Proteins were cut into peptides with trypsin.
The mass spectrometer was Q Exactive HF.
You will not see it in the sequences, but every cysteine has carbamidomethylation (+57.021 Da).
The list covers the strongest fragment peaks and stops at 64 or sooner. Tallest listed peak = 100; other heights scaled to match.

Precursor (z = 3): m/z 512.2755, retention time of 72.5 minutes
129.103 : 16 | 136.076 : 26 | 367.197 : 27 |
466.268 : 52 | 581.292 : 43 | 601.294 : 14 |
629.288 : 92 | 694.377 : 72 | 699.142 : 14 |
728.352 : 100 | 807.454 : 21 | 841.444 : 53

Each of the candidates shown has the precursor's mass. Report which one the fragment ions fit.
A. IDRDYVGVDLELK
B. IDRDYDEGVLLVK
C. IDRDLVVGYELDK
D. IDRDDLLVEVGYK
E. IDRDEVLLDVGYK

Result: E, IDRDEVLLDVGYK.

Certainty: 99%
Peak identities: y1-H2O (129.103), Imm-Y (136.076), y3 (367.197), y4 (466.268), y5 (581.292), a5 (601.294), b5 (629.288), y6 (694.377), b6 (728.352), y7 (807.454), b7 (841.444)